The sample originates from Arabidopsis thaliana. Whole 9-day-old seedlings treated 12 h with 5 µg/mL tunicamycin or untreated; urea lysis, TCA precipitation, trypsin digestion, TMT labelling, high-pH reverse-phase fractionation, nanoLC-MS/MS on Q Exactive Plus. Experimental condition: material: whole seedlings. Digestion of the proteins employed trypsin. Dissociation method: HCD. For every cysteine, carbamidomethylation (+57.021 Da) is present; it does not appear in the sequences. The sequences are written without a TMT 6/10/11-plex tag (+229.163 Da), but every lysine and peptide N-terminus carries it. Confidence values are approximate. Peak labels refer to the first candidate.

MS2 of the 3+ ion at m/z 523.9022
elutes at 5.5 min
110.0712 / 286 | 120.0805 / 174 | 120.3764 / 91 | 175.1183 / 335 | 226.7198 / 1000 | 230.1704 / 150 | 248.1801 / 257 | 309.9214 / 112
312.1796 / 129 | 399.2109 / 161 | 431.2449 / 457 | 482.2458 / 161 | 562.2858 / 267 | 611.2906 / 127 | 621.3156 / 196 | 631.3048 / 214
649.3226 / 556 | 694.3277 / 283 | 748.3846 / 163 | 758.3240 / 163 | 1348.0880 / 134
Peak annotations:
110.0712 imm. H
175.1183 y1
230.1704 whole tag
312.1796 y2
399.2109 y3
431.2449 b3
482.2458 y4-CH4SO
562.2858 b4
611.2906 y5-CH4SO
621.3156 a5
631.3048 b5-H2O
649.3226 b5
748.3846 b6
758.3240 y6-CH4SO
Best hit: GSGMSVM(+15.99)EM(+15.99)SHR
Match confidence: almost certain
Modifications: oxidation on M7 and oxidation on M9
Molecular formula: C58[13C]4H105N18[15N]O22S3
Calculated monoisotopic mass: 1568.6948 Da
Precursor mass error: -6.4 ppm
Intensity explained: 62%
Observed mass: 1568.685 Da